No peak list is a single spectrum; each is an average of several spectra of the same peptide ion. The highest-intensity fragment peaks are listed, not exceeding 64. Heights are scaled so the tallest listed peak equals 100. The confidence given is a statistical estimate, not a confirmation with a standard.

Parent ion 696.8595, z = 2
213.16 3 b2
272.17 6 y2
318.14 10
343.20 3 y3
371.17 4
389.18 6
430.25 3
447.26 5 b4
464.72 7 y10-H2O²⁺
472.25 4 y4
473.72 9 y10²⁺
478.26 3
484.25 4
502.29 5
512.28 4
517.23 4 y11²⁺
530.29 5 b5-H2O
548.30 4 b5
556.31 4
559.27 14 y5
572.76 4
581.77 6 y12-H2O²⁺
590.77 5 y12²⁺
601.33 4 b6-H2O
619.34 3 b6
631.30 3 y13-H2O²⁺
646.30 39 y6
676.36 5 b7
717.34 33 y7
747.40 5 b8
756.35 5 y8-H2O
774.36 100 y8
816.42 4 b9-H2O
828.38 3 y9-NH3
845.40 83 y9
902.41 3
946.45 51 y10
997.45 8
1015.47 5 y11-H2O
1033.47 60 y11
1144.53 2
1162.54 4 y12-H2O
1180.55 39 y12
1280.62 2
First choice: LVFSTAGASSEAPR
Estimated probability: 99%
Mods: none; Molecular formula: C60H97N17O21

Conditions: Sampled organism(s): Zea mays. These are CID spectra.